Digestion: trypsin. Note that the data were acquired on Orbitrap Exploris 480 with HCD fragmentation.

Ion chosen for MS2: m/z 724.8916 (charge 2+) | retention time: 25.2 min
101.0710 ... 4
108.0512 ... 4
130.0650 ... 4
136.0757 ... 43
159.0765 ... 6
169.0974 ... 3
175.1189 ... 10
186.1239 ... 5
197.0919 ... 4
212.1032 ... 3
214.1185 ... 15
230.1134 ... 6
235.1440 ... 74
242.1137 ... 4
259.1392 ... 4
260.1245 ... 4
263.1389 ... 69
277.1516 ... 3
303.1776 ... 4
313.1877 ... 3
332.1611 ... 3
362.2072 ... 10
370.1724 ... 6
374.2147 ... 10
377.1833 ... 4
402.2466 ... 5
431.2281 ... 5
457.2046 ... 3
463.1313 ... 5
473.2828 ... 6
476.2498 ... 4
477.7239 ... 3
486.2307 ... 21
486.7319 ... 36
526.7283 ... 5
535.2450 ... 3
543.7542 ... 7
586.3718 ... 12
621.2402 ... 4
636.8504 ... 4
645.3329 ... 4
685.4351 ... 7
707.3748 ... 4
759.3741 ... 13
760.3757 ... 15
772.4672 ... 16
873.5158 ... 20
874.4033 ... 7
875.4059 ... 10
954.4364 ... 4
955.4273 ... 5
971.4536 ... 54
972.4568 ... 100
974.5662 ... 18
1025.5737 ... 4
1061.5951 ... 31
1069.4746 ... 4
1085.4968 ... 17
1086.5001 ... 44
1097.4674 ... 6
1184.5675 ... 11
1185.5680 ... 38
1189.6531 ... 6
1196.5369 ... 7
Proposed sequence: TGTQSTTSVIVAGAR
Probability correct: 99%
Also possible: none close
Modifications: none
Calculated monoisotopic mass: 1447.7631 Da
Matched intensity: 19%
Backbone bonds with an ion: 12 of 14
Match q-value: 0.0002
Precursor neutral mass: 1447.769 Da
Peak assignments: 1061.5951 is y(11), 873.5158 is y(9), 974.5662 is y(10), 772.4672 is y(8), 586.3718 is y(6), 175.1189 is y(1), 374.2147 is y(4), 685.4351 is y(7), 473.2828 is y(5), 370.1724 is b(4)-H2O, 1189.6531 is y(12), 159.0765 is b(2), 242.1137 is b(3)-H2O, 101.0710 is Imm-Q, 303.1776 is y(3), 636.8504 is y(13)-H2O++, 260.1245 is b(3), 457.2046 is b(5)-H2O